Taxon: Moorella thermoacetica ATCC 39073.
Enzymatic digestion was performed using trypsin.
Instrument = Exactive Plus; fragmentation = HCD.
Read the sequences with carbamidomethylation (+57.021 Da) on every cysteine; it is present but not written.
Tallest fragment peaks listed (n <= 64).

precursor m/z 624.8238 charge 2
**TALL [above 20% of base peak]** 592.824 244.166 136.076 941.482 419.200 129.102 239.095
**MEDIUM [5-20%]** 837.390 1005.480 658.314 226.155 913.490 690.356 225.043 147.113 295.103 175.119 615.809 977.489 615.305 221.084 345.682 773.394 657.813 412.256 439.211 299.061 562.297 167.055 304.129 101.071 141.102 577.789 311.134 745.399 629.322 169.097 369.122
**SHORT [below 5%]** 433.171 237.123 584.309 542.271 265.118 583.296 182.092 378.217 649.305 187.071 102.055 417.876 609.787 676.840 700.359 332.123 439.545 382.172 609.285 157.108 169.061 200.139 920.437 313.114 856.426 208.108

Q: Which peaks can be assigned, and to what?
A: y1+ 147.113, y2+ 244.166, y4+ 412.256, b4+ 562.297, b5+ 690.356, b5++ 345.682, b6+ 837.390, b6++ 419.200, b8+ 1005.480, y1-H2O+ 129.102, y2-H2O+ 226.155, b6-CH4SO+ 773.394, b8-CH4SO+ 941.482, a8+ 977.489, parent-CH4SO++ 592.824, imm(Q) 101.071, imm(E) 102.055, imm(Y) 136.076

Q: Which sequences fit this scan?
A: RLYEQM(ox)PAPK
Reliability: 99%

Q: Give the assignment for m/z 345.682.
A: m/z 345.682 is b5++: the first 5 residues (RLYEQ), charge 2+.